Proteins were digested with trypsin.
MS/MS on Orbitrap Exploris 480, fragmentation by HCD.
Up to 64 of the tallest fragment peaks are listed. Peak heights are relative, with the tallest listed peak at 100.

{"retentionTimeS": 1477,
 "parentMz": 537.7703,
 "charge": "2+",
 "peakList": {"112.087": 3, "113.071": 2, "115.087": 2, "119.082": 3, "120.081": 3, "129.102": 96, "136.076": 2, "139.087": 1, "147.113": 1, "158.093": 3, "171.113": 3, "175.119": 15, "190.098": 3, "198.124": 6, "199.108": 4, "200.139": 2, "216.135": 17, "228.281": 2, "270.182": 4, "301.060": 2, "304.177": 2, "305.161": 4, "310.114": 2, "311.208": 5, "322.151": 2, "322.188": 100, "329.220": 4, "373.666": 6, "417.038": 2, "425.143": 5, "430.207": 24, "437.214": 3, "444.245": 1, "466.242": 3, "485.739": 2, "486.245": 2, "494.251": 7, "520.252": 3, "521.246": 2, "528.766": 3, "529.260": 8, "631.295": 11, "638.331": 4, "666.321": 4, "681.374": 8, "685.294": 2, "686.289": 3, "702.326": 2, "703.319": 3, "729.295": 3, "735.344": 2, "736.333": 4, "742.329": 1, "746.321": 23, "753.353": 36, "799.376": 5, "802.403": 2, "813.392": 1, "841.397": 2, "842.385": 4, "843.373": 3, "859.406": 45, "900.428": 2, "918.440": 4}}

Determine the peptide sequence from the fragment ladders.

With a charge of 2+, the precursor at m/z 537.7703 amounts to 1073.526 Da as a neutral molecule.

y series, read from the C-terminus, starting from water plus a proton (19.018):
y1 175.119: +156.101 = R
y2 322.188: +147.069 = F
y3 437.214: +115.026 = D
y4 631.295: +194.081 = H(+57.02)
y5 746.321: +115.026 = D
y6 859.406: +113.085 = L/I
From the final y ion to the whole peptide (MH+): 215.13 = a gap, perhaps K + S

b ladder, starting at 1.007 for a proton, read from the N-terminus:
b2 216.135: +215.128 = a gap, perhaps K + S
b3 329.220: +113.085 = L/I
b4 444.245: +115.025 = D
b5 638.331: +194.086 = H(+57.02)
b6 753.353: +115.022 = D
b7 900.428: +147.075 = F
From the final b ion to the whole peptide (MH+ minus water): 156.09 = R

These singly charged ions give only part of the sequence: [215.128]LDH(+57.02)DFR. Mass does not tell L from I, so L stands for either.

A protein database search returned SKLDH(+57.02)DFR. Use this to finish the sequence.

- SK: calculated 215.127, observed 215.128
Calculated mass 1073.525 Da; observed 1073.526 Da.

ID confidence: probable, 90%
Peak identities:
112.087 → imm R-NH3
120.081 → imm F
158.093 → y1-NH3+
175.119 → y1+
198.124 → b2-H2O+
199.108 → b2-NH3+
216.135 → b2+
304.177 → y2-H2O+
305.161 → y2-NH3+
310.114 → int. DH(+57.02)
311.208 → b3-H2O+
322.188 → y2+
329.220 → b3+
373.666 → y5++
425.143 → int. DH(+57.02)D
430.207 → y6++
437.214 → y3+
444.245 → b4+
485.739 → y7-NH3++
486.245 → y7-NH3++ iso1
494.251 → y7++
528.766 → precursor-H2O++
529.260 → precursor-NH3++
631.295 → y4+
638.331 → b5+
729.295 → y5-NH3+
735.344 → b6-H2O+
736.333 → b6-NH3+
746.321 → y5+
753.353 → b6+
841.397 → y6-H2O+
842.385 → y6-NH3+
859.406 → y6+
900.428 → b7+